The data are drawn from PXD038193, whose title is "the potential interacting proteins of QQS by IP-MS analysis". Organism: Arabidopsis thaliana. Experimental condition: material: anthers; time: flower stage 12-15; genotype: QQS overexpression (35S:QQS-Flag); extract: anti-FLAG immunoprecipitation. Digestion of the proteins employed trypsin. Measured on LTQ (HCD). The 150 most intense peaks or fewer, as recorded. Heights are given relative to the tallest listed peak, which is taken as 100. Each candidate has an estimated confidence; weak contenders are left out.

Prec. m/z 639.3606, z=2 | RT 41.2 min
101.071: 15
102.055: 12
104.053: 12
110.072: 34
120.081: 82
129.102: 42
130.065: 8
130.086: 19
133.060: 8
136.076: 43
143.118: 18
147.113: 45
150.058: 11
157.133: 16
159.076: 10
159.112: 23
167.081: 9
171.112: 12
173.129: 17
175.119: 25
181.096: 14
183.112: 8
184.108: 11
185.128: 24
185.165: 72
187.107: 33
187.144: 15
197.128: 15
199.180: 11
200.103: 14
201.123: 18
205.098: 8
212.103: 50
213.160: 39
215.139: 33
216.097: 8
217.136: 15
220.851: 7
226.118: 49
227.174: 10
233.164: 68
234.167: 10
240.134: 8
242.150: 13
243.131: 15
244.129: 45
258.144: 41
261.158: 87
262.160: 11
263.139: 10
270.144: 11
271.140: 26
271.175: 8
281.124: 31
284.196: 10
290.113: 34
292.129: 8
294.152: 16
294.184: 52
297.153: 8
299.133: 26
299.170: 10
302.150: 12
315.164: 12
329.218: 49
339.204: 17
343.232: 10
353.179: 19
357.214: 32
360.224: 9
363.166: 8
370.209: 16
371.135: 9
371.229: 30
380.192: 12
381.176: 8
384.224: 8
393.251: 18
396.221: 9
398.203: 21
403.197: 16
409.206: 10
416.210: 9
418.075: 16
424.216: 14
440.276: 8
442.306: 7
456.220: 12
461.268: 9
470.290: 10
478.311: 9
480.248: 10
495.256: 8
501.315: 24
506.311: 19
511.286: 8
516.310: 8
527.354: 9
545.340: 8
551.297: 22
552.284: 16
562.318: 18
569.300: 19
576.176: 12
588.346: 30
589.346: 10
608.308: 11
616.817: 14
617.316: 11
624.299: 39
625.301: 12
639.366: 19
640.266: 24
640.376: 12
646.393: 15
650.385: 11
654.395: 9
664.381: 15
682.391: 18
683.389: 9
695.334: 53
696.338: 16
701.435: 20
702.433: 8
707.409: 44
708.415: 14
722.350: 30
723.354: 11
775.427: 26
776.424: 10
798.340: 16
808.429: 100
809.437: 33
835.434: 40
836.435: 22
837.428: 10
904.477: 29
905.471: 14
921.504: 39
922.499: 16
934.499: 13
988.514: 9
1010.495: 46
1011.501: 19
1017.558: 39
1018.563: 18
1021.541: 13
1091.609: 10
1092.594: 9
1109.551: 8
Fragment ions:
y1 +K: 147.113
y2 +F: 294.184
y3 +D: 409.206
y4 +A: 480.248
y6 +GS: 624.299
y7 +A: 695.334
y8 +L: 808.429
y9 +I: 921.504
y11 +GL: 1091.609
b2 +VS: 187.107
b3 +G: 244.129
b4 +L: 357.214
b5 +I: 470.290
y1-H2O: 129.102
y1-NH3: 130.086
y9-NH3: 904.477
y10-NH3: 1017.558
b3-H2O: 226.118
b4-H2O: 339.204
a2: 159.112
a4: 329.218
a5: 442.306
internal AGS: 216.097
internal SGL-H2O: 240.134
internal LAG: 242.150
internal SGL: 258.144
internal GLI: 284.196
internal SGLI: 371.229
imm F: 120.081
y6 13C: 625.301
y7 13C: 696.338
y8 13C: 809.437
y9 13C: 922.499
y10-NH3 13C: 1018.563
What it could be: {"VSGLILAGSADFK": "99%"}
PTMs: none | Chemical formula: C58H96N14O18 | Error: +3.1 ppm | Share of listed intensity explained: 34% | Bonds covered: 10 of 12 | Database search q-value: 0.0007 | Neutral mass: 1276.707 Da